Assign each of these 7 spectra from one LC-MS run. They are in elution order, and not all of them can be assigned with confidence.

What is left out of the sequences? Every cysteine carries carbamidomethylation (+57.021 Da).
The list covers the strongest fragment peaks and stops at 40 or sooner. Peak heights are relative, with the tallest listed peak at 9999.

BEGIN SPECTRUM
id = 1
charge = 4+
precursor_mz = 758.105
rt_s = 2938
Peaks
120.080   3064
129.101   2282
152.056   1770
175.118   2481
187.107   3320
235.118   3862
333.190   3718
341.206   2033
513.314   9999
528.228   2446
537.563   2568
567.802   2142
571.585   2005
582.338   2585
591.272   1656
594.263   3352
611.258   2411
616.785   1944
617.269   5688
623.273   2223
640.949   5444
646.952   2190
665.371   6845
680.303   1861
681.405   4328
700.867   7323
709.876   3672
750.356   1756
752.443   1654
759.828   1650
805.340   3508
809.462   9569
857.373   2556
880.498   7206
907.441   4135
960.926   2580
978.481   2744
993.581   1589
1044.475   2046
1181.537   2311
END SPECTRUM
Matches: {"HPPEQTN[+0.9840]GVHTPPHVAS[+79.9663]ALAGAVS[+79.9663]PGALR": "85%", "another sequence or form": "15%"}
Monoisotopic mass: 3028.3958 Da; Explained intensity: 51%; Organism: Homo sapiens; Measured neutral mass: 3028.391 Da
Fragment ions: 175.118 -> y1, 235.118 -> b2, 341.206 -> y7-H3PO4++, 513.314 -> y5, 582.338 -> y6-H3PO4, 591.272 -> b11-H2O++, 623.273 -> b17+++, 646.952 -> b18+++, 680.303 -> y6, 681.405 -> y7-H3PO4, 750.356 -> y15++, 752.443 -> y8-H3PO4, 805.340 -> b7, 809.462 -> y9-H3PO4, 880.498 -> y10-H3PO4, 907.441 -> y9, 960.926 -> b18-H2O++, 978.481 -> y10, 993.581 -> y11-H3PO4, 1181.537 -> b11-H2O

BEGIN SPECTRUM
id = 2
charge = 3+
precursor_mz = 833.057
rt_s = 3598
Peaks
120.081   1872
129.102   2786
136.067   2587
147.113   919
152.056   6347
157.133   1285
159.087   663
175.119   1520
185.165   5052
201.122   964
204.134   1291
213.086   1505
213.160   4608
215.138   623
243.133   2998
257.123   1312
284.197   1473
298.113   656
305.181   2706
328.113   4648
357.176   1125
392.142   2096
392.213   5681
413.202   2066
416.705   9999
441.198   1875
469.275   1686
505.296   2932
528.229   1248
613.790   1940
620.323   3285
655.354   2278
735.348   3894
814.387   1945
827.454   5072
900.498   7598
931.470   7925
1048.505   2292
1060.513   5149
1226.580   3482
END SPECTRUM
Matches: {"VLAGQWTGS[+79.9663]TENLEVPDDISTGK": "50%", "VLAGQWTGST[+79.9663]ENLEVPDDISTGK": "30%", "VLAGQWT[+79.9663]GSTENLEVPDDISTGK": "15%"}
Organism: Homo sapiens; Measured neutral mass: 2496.149 Da
Fragment ions (top candidate): 129.102 -> y1-H2O, 147.113 -> y1, 185.165 -> a2, 201.122 -> internal IS, 204.134 -> y2, 213.086 -> internal PD, 213.160 -> b2, 215.138 -> internal LE-CO, 243.133 -> internal LE, 257.123 -> internal AGQ, 284.197 -> b3, 305.181 -> y3, 328.113 -> internal PDD, 357.176 -> internal ENL, 392.213 -> y4, 416.705 -> y8++, 441.198 -> internal EVPD, 469.275 -> b5, 505.296 -> y5, 528.229 -> internal PDDIS, 620.323 -> y6, 655.354 -> b6, 735.348 -> y7, 814.387 -> y8-H2O, 931.470 -> y9, 1060.513 -> y10, 1226.580 -> b12-H3PO4

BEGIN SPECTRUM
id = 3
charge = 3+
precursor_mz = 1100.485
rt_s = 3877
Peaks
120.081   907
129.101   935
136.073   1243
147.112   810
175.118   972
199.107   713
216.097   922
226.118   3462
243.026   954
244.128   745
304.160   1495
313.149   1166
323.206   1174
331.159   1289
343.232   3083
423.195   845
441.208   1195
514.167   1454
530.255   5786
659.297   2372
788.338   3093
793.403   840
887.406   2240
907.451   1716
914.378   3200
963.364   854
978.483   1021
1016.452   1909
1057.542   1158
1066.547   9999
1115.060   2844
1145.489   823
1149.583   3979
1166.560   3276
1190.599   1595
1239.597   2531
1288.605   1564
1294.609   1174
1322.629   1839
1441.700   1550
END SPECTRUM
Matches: {"GSVSQPS[+79.9663]T[+79.9663]PS[+79.9663]PPKPTGIFQTSANSSFEPVK": "40%", "GSVS[+79.9663]QPST[+79.9663]PS[+79.9663]PPKPTGIFQTSANSSFEPVK": "20%", "GSVS[+79.9663]QPS[+79.9663]TPS[+79.9663]PPKPTGIFQTSANSSFEPVK": "15%", "GSVSQPST[+79.9663]PS[+79.9663]PPKPT[+79.9663]GIFQTSANSSFEPVK": "5%", "another sequence or form": "20%"}
Measured neutral mass: 3298.433 Da
Fragment ions (top candidate): 120.081 -> immonium F, 129.101 -> y1-H2O, 147.112 -> y1, 199.107 -> internal PT, 216.097 -> internal SQ, 226.118 -> b3-H2O, 244.128 -> b3, 313.149 -> b4-H2O, 323.206 -> internal PPK, 331.159 -> b4, 343.232 -> y3, 441.208 -> b5-H2O, 793.403 -> y7, 907.451 -> y8, 978.483 -> y9, 1057.542 -> y20-H2O++, 1066.547 -> y20++, 1149.583 -> y22-H3PO4++, 1166.560 -> y11, 1294.609 -> y12, 1441.700 -> y13

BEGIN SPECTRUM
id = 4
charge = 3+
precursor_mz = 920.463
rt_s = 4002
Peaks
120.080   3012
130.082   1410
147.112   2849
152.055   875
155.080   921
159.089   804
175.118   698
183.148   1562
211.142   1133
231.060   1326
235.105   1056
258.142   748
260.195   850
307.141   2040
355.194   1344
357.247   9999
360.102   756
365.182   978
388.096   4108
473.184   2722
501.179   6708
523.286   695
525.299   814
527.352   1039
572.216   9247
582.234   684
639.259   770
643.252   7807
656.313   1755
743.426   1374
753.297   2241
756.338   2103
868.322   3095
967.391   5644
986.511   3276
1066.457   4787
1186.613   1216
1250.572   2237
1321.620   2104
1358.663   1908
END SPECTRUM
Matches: {"SGLPGLSSVDINNFGDSINESEGIPLK": "90%"}
Monoisotopic mass: 2758.3661 Da; Explained intensity: 29%; Organism: Homo sapiens; Measured neutral mass: 2758.367 Da; Specificity: one end was not made by the enzyme
Fragment ions: 120.080 -> immonium F, 147.112 -> y1, 258.142 -> b3, 260.195 -> y2, 355.194 -> b4, 357.247 -> y3, 525.299 -> b6, 527.352 -> y5, 743.426 -> y7, 986.511 -> y9, 1186.613 -> y11, 1358.663 -> y13

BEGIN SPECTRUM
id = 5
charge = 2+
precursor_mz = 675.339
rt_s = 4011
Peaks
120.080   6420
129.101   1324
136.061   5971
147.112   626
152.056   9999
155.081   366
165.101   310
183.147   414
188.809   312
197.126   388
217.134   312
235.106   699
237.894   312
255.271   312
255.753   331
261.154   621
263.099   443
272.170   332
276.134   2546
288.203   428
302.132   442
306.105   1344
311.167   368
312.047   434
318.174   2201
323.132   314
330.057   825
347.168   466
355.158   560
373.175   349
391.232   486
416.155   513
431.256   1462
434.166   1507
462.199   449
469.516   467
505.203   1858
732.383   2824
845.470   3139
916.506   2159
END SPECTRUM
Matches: {"[+43.0058]-DFQAISDVIGNK": "80%", "another sequence or form": "20%"}
Measured neutral mass: 1348.663 Da
Fragment ions: 120.080 -> immonium F, 129.101 -> y1-H2O, 147.112 -> y1, 261.154 -> y2, 276.134 -> internal FQ, 302.132 -> internal SDV, 306.105 -> b2, 318.174 -> y3, 347.168 -> internal FQA, 416.155 -> b3-H2O, 431.256 -> y4, 434.166 -> b3, 505.203 -> b4, 732.383 -> y7, 845.470 -> y8, 916.506 -> y9

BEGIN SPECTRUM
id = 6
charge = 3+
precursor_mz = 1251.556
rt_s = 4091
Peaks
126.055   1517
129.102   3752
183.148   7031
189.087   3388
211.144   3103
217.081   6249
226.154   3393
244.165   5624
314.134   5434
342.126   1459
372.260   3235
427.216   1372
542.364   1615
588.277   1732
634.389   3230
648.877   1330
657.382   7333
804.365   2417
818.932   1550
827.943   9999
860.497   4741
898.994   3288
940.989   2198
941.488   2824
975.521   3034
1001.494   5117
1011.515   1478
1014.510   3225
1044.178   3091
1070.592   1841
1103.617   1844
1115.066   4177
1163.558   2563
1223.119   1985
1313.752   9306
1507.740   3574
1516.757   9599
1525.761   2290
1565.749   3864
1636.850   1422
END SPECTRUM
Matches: {"SEPLPTFNQFS[+79.9663]PIS[+79.9663]S[+79.9663]PEPEDPIKDNGFGIKPK": "55%", "SEPLPT[+79.9663]FNQFS[+79.9663]PISS[+79.9663]PEPEDPIKDNGFGIKPK": "20%", "SEPLPT[+79.9663]FNQFS[+79.9663]PIS[+79.9663]SPEPEDPIKDNGFGIKPK": "10%", "SEPLPT[+79.9663]FNQFSPIS[+79.9663]S[+79.9663]PEPEDPIKDNGFGIKPK": "5%"}
Organism: Homo sapiens; Measured neutral mass: 3751.646 Da
Fragment ions (top candidate): 129.102 -> y1-H2O, 183.148 -> internal PL-CO, 189.087 -> a2, 211.144 -> internal PL, 217.081 -> b2, 226.154 -> y2-H2O, 244.165 -> y2, 314.134 -> b3, 342.126 -> internal PED, 372.260 -> y3, 427.216 -> b4, 542.364 -> y5, 588.277 -> internal PTFNQ, 657.382 -> y12++, 818.932 -> y15-H2O++, 827.943 -> y15++, 860.497 -> y8, 940.989 -> y17++, 941.488 -> y17++ isotope, 975.521 -> y9, 1103.617 -> y10, 1313.752 -> y12, 1636.850 -> y15-H2O

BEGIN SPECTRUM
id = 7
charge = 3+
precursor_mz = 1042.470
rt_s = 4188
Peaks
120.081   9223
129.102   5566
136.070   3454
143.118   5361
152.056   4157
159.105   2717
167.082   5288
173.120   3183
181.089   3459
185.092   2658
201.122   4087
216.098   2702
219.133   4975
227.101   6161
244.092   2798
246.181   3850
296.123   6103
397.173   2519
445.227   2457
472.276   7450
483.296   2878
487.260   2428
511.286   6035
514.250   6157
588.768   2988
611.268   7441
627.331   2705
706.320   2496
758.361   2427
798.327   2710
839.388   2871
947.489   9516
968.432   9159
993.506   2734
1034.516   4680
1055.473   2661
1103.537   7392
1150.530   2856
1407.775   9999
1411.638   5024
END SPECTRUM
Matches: {"GISEDSHLESLQDVGQSAAPTFMIS[+79.9663]PETV": "90%"}
Monoisotopic mass: 3124.3948 Da; Explained intensity: 38%; Organism: Homo sapiens; Measured neutral mass: 3124.388 Da; Specificity: one end was not made by the enzyme
Fragment ions: 120.081 -> immonium F, 143.118 -> a2, 201.122 -> y2-H2O, 219.133 -> y2, 445.227 -> y4, 514.250 -> y5-H3PO4, 627.331 -> y6-H3PO4, 706.320 -> b13++, 758.361 -> y7-H3PO4, 839.388 -> b8, 968.432 -> b9, 1055.473 -> b10, 1103.537 -> y10-H3PO4, 1150.530 -> b11-H2O, 1411.638 -> b13

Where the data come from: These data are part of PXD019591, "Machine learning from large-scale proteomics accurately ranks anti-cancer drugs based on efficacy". The biological source of the sample is Homo sapiens. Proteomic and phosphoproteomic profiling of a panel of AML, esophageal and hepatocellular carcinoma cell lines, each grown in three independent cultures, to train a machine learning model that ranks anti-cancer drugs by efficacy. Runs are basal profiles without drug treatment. Recorded for this sample: material: cancer cell line. The protease here was trypsin. Instrument: Q Exactive Plus.